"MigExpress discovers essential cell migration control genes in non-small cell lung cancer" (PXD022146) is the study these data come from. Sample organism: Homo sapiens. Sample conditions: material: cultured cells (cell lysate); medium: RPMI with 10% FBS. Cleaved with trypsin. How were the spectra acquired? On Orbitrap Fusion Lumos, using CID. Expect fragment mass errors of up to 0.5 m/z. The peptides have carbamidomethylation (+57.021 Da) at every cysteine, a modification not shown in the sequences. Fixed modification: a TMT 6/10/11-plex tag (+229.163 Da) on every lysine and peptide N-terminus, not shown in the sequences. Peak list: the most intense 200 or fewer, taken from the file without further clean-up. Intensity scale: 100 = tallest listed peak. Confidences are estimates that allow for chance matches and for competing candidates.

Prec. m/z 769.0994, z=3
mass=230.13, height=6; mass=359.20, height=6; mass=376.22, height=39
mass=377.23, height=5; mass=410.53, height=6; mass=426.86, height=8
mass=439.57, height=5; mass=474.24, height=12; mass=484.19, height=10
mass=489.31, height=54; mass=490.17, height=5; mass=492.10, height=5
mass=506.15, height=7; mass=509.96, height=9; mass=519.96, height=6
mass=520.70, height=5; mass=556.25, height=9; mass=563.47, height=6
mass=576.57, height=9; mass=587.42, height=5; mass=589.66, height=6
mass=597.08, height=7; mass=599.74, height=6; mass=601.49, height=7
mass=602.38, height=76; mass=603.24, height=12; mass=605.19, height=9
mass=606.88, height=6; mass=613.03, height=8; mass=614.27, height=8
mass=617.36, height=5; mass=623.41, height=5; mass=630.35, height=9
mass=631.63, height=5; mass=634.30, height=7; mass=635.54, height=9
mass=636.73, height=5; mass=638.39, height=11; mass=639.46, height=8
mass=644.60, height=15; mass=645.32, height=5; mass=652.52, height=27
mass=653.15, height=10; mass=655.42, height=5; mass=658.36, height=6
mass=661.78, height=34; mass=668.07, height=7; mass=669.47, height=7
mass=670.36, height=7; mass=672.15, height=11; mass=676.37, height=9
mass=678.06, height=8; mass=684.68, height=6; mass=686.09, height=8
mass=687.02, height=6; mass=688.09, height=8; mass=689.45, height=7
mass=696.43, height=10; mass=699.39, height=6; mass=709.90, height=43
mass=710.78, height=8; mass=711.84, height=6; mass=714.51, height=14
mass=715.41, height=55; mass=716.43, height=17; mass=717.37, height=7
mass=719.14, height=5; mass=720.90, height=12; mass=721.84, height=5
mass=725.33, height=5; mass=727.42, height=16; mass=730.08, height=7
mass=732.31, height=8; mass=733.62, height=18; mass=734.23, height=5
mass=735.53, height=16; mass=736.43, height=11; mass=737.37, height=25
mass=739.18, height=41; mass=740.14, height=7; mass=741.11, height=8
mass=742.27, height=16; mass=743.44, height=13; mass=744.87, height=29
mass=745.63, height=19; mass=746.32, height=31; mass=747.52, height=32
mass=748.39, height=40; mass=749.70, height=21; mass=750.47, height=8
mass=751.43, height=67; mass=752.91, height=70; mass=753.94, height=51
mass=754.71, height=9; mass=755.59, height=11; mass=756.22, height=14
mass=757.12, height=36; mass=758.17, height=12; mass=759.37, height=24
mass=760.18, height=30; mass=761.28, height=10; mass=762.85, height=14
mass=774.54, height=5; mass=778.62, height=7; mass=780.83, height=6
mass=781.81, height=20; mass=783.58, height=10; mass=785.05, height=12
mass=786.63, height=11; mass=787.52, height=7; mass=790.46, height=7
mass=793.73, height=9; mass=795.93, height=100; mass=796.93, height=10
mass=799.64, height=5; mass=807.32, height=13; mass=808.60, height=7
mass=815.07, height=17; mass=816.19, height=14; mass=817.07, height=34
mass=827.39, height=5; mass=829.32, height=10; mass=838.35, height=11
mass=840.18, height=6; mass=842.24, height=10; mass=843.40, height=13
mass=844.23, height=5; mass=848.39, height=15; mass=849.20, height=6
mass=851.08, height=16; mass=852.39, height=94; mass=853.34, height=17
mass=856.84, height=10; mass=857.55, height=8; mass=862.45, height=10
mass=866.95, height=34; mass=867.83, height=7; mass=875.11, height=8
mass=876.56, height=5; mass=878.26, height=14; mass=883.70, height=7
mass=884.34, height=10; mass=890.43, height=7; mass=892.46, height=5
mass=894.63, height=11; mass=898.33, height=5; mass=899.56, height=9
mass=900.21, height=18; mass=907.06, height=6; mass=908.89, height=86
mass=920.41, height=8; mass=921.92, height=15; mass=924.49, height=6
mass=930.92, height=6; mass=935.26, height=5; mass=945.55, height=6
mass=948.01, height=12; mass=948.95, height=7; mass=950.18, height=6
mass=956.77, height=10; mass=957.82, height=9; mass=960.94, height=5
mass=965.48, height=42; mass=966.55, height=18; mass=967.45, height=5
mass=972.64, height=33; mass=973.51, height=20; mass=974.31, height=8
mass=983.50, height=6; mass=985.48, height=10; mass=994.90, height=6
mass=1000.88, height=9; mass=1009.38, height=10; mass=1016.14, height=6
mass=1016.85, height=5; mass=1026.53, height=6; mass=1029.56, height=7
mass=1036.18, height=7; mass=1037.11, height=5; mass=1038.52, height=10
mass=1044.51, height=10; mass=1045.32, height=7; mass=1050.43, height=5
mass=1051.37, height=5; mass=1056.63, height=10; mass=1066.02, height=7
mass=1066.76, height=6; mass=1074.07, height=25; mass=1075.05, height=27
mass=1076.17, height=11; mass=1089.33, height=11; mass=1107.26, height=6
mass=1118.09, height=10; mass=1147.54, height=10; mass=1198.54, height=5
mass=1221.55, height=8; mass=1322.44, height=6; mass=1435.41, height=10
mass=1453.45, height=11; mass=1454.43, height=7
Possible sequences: {"EFVMAAGTANTMHLLIK": "near certain, 99%"}
Modified residues: only the fixed ones
Calculated monoisotopic mass: 2304.2740 Da
Mass error: +1.0 ppm
Bonds covered: 12 of 16
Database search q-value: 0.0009
Observed mass: 2304.276 Da
Residues the ladder does not order: E1-F2, M4-A5, G7-T8, A9-N10
Fragment matches:
| m/z | ion |
|---|---|
| 795.93 | b13++ |
| 852.39 | b14++ or y5 |
| 908.89 | b15++ |
| 602.38 | y3 |
| 715.41 | y4 |
| 489.31 | y2 |
| 965.48 | b16++ |
| 376.22 | y1 |
| 661.78 | b11++ |
| 716.43 | y4 isotope |
| 727.42 | b12++ |
| 851.08 | y14++ |
| 714.51 | y11++ |
| 807.32 | b5 |
| 603.24 | y3 isotope |
| 635.54 | y9++ |
| 426.86 | y5++ |
| 1221.55 | b10 |
| 506.15 | b2 |
| 983.50 | y6 |
| 377.23 | y1 isotope |
| 490.17 | y2 isotope |